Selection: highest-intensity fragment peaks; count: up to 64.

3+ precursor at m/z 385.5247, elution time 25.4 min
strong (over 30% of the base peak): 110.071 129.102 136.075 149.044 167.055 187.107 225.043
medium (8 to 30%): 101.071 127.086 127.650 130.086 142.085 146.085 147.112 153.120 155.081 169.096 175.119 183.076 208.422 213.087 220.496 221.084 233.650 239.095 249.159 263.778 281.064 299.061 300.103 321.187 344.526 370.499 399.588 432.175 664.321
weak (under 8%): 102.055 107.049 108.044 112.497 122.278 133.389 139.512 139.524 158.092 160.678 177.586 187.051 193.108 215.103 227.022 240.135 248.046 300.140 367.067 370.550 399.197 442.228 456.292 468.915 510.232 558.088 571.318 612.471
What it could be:
1. DVYLHQHDK	0.45
2. something unlisted	0.55
Peak identities:
- Q immonium, 101.071
- H immonium, 110.071
- y1-H2O+, 129.102
- y1-NH3+, 130.086
- Y immonium, 136.075
- y1+, 147.112
- a2+, 187.107
- b2+, 215.103
- y3+, 399.197
- y4-NH3+, 510.232
- y5+, 664.321

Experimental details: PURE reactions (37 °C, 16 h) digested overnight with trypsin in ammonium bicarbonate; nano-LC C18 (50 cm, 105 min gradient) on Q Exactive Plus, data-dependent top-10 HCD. Sample conditions: material: cell-free expression reaction (PURE system); time: 16 h at 37 °C; extract: tryptic digest. Enzyme: trypsin.